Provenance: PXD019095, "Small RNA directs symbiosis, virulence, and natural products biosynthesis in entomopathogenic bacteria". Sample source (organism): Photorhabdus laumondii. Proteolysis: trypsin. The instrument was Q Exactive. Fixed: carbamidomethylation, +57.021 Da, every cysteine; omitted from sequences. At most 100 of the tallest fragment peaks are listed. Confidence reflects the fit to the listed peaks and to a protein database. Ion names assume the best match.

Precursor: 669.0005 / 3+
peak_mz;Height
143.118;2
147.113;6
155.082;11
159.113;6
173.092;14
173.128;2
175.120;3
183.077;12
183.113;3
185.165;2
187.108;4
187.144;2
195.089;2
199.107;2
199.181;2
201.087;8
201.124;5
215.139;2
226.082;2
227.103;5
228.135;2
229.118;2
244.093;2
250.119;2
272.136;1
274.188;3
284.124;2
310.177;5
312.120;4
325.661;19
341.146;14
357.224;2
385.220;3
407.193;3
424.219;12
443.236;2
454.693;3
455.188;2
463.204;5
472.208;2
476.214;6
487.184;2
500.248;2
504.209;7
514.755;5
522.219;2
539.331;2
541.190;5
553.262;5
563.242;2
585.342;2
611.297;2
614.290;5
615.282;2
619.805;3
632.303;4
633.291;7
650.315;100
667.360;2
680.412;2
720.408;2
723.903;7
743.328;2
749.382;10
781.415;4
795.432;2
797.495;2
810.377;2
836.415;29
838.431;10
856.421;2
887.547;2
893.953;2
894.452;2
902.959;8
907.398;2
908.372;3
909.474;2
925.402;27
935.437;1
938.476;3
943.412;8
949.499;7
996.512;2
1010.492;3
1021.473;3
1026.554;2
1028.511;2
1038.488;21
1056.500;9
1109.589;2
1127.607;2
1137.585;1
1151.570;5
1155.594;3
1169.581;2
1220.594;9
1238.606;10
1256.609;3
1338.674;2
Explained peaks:
y1: 147.113
int SV-CO: 159.113
a2: 173.092
int LS-CO: 173.128
b2-H2O: 183.077
int LS-H2O: 183.113
int SV: 187.108
int PE-CO: 199.107
b2: 201.087
int LS: 201.124
int EN-H2O: 226.082
int PE: 227.103
int DL: 229.118
int EN: 244.093
int RD: 272.136
y2: 310.177
b3-H2O: 312.120
y5++: 325.661
int PEN: 341.146
int DLR: 385.220
y3-NH3: 407.193
y3: 424.219
b8-H2O++: 463.204
b8++: 472.208
int DLRD: 500.248
int PENY: 504.209
b5-H2O: 541.190
y4: 553.262
b11-H2O++: 619.805
y5-H2O: 632.303
y5-NH3: 633.291
y5: 650.315
y11++: 667.360
y12++: 723.903
y6: 749.382
y13++: 781.415
b7-H2O: 810.377
y7: 836.415
y14++: 838.431
y15-H2O++: 893.953
y15-NH3++: 894.452
y15++: 902.959
b8-H2O: 925.402
y16++: 938.476
b8: 943.412
y8: 949.499
a9: 1028.511
b9-H2O: 1038.488
b9: 1056.500
b10-H2O: 1151.570
b10: 1169.581
b11-H2O: 1238.606
b11: 1256.609
Peptide call: EAENDLRDLLSVPENYK 99%
Modified residues: none
Formula: C86H137N23O32
Calculated mass: 2003.9800 Da
Mass error: -0.2 ppm
Matched intensity: 79%
From protein: Phosphoserine aminotransferase (serC, Q7N6D6)
Residues: 52-68
Species: Photorhabdus laumondii
Order not shown by the fragments: R7-D8